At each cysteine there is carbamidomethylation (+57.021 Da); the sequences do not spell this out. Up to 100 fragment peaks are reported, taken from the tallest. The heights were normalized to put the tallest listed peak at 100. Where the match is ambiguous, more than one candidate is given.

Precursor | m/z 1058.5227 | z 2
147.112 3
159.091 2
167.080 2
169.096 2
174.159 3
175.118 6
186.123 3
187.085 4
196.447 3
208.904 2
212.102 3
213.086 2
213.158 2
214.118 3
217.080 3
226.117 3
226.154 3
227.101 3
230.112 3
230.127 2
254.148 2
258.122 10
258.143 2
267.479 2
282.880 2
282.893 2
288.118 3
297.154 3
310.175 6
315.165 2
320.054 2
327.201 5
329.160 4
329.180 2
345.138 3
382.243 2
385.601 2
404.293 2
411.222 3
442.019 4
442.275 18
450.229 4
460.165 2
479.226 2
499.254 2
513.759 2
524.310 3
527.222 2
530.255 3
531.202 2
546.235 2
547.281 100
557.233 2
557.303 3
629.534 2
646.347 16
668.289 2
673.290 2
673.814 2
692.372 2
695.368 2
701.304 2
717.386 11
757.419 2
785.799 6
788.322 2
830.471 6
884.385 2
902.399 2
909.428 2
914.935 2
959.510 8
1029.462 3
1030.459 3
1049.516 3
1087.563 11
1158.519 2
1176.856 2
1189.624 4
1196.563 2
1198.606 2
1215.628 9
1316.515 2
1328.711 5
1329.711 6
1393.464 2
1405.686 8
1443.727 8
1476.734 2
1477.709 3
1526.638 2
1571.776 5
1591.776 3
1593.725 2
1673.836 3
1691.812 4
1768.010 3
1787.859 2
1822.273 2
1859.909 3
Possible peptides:
1. AWADTQDLQQELAVPSSTR | 0.99
Mods: none
Formula: C90H142N26O33
Theoretical neutral mass: 2115.0233 Da
Precursor mass error: +3.6 ppm
Share of listed intensity explained: 56%
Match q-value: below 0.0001
Protein: Carbamoyl-phosphate synthase [ammonia], mitochondrial (CPS1, A0A671W8B0)
Position in protein: 865-883
Protein's organism: Sparus aurata
Assignments: 159.09 W immonium; 175.12 y1+; 212.10 int(TQ-H2O); 217.08 int(DT); 230.11 int(TQ); 230.13 a2+; 258.12 b2+; 288.12 int(ADT); 329.16 b3+; 345.14 int(DTQ); 450.23 y4+; 460.17 int(DTQD); 527.22 b5-H2O+; 530.26 y5-NH3+; 547.28 y5+; 646.35 y6+; 673.29 b6+; 717.39 y7+; 788.32 b7+; 830.47 y8+; 959.51 y9+; 1029.46 b9+; 1030.46 b9+ isotope; 1049.52 precursor-H2O++; 1087.56 y10+; 1198.61 y11-NH3+; 1215.63 y11+; 1328.71 y12+; 1329.71 y12+ isotope; 1443.73 y13+; 1787.86 y16+

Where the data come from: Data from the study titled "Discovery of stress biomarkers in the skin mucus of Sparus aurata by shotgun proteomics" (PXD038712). Biological source: Sparus aurata. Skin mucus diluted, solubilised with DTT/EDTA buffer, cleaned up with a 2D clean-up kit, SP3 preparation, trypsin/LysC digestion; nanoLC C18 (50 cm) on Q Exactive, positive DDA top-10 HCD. Sample details: material: skin mucus; treatment: repeated net-handling. The peptides result from digestion with trypsin. Instrument: Q Exactive.